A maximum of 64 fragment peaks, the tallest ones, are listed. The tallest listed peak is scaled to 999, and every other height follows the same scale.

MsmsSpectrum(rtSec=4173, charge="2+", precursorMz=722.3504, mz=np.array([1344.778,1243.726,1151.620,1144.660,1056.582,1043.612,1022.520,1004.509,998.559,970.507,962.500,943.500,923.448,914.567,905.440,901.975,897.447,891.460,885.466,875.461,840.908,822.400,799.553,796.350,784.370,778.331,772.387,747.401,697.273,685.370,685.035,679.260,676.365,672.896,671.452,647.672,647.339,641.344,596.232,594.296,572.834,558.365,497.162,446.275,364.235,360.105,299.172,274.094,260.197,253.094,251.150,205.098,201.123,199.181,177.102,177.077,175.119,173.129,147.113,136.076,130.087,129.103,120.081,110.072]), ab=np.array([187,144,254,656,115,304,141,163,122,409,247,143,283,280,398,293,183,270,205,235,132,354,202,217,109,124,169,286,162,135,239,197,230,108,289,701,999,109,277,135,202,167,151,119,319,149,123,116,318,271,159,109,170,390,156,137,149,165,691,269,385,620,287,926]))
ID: GFNYATC(cam)LEGALK (confidence 90%)
Mods: carbamidomethylation on C7; Elemental formula: C64H98N16O20S; Calculated mass: 1442.6864 Da; Precursor error: -0.1 ppm; Protein: glutamine--fructose-6-phosphate transaminase (isomerizing) (gfpt2, Q3S343); Protein positions: 546-558; Species: Danio rerio; Neutral mass: 1442.686 Da; Order taken from the database: G1-F2, N3-Y4, T6-A11
Peaks accounted for: imm(F) = 120.081, y(1)-H2O = 129.103, y(1)-NH3 = 130.087, imm(Y) = 136.076, y(1) = 147.113, a(2) = 177.102, b(2) = 205.098, y(2) = 260.197, y(8) = 891.460, y(9) = 962.500

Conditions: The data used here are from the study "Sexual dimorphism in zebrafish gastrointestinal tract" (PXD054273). The sample was prepared from Danio rerio. Conditions of this sample: material: gastrointestinal tract. Proteins were cut into peptides with trypsin. The spectra come from Q Exactive HF, and fragmentation was by HCD.